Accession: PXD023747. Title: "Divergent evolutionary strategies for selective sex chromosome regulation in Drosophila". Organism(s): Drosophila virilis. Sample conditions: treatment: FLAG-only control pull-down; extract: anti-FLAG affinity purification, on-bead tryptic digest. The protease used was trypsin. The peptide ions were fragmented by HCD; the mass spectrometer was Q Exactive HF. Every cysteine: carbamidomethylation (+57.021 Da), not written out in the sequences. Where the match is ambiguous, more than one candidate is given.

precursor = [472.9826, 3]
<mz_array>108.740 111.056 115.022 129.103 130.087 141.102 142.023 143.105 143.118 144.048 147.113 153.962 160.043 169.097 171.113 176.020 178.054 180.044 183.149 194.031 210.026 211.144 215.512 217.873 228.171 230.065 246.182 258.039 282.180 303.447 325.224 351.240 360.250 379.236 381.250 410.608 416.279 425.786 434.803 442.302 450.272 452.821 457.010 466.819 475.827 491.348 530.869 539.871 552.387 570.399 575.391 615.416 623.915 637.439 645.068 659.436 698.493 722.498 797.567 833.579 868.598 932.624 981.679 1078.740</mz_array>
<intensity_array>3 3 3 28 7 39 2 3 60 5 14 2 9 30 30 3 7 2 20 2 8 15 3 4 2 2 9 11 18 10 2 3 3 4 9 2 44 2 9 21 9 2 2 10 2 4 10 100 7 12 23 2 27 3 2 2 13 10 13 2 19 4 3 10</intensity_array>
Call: VAPAPLAVKKPVVK
Chance of being right: 99%
Other contenders: nothing close
Mods: none
Molecular formula: C68H121N17O15
Monoisotopic mass: 1415.9228 Da
Explained intensity: 80%
Taxon: Drosophila virilis
Neutral mass: 1415.926 Da
Peak assignments: 147.11 (y(1) +K), 246.18 (y(2) +V), 442.30 (y(4) +PV), 570.40 (y(5) +K), 698.49 (y(6) +K), 797.57 (y(7) +V), 868.60 (y(8) +A), 434.80 (y(8)++), 981.68 (y(9) +L), 491.35 (y(9)++), 1078.74 (y(10) +P), 539.87 (y(10)++), 575.39 (y(11)++ +A), 623.92 (y(12)++ +P), 416.28 (y(12)+++), 659.44 (y(13)++ +A), 171.11 (b(2) +VA), 129.10 (y(1)-H2O), 130.09 (y(1)-NH3), 228.17 (y(2)-H2O), 143.12 (a(2)), 141.10 (internal-AP-CO), 169.10 (internal-AP), 183.15 (internal-PL-CO), 211.14 (internal-PL), 282.18 (internal-APL), 325.22 (internal-KPV), 379.24 (internal-PAPL), 381.25 (internal-PLAV), 450.27 (internal-PAPLA), 637.44 (internal-PLAVKK)